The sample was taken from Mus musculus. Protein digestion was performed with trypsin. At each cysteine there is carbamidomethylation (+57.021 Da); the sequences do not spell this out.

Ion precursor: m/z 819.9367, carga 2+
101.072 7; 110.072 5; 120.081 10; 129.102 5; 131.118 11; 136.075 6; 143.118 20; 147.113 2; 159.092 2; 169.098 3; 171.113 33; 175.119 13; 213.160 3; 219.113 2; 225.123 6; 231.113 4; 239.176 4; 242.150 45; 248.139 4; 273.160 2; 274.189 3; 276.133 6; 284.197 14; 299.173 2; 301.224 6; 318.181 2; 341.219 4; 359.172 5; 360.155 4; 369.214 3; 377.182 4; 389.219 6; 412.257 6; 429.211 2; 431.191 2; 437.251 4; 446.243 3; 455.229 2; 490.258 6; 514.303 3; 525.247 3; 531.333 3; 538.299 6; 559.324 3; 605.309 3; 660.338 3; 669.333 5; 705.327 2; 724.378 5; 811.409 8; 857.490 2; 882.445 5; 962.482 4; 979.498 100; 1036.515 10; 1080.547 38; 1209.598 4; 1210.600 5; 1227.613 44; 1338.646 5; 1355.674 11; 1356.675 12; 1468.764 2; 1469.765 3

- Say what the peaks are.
  175.12 → y1 +R
274.19 → y2 +V
437.25 → y3 +Y
538.30 → y4 +T
724.38 → y5 +W
811.41 → y6 +S
882.45 → y7 +A
979.50 → y8 +P
490.26 → y8++
1080.55 → y9 +T
1227.61 → y10 +F
1355.67 → y11 +Q
1468.76 → y12 +L
171.11 → b2 +AV
284.20 → b3 +L
412.26 → b4 +Q
559.32 → b5 +F
962.48 → y8-NH3
1209.60 → y10-H2O
1210.60 → y10-NH3
605.31 → y10-H2O++
1338.65 → y11-NH3
669.33 → y11-H2O++
143.12 → a2
531.33 → a5
169.10 → int(PA)
213.16 → int(VL)
242.15 → int(LQ)
248.14 → int(QF-CO)
276.13 → int(QF)
341.22 → int(VLQ)
359.17 → int(QFT-H2O)
377.18 → int(QFT)
389.22 → int(LQF)
101.07 → imm. Q
120.08 → imm. F
136.08 → imm. Y
159.09 → imm. W
1356.68 → y11 isotope
1469.77 → y12 isotope

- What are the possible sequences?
  AVLQFTPASWTYVR [secure, 99%]